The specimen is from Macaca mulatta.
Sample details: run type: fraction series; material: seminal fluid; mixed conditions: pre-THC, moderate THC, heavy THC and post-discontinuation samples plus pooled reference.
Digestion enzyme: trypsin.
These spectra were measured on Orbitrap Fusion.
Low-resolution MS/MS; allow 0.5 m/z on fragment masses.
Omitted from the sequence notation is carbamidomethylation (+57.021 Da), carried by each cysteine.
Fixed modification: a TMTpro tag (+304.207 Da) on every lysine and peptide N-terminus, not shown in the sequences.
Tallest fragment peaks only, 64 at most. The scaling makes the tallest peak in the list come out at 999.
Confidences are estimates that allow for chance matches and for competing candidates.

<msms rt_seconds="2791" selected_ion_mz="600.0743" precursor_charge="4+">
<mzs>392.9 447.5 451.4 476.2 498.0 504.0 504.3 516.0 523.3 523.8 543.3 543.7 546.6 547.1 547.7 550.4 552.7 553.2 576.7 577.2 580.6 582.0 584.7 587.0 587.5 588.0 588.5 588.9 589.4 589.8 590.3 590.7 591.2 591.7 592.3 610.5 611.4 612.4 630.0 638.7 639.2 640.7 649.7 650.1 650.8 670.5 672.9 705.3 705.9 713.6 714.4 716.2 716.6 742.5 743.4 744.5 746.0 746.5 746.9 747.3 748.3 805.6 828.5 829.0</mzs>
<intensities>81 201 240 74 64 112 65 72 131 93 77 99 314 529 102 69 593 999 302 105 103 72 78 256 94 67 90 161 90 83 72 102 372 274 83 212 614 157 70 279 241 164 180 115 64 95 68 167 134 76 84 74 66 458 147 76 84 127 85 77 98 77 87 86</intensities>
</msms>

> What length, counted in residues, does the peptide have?
12 amino acid residues.

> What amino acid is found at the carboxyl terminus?
Lysine, K.

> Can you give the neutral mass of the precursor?
Multiplying (m/z − 1.00728) by 4 gives a neutral mass of 2396.268 Da.

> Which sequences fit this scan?
- GNKHMYSTQMCK [confident, 99%]

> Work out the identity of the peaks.
| m/z | ion |
|---|---|
| 451.4 | y1 |
| 476.2 | b2 |
| 588.9 | b5^2 |
| 611.4 | y2 |
| 612.4 | y2 isotope |
| 670.5 | b6^2 |
| 742.5 | y3 |
| 743.4 | y3 isotope |
| 828.5 | b9^2 |

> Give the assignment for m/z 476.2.
The ion observed at m/z 476.2 is b2. It represents the first 2 residues (GN), charge 1+.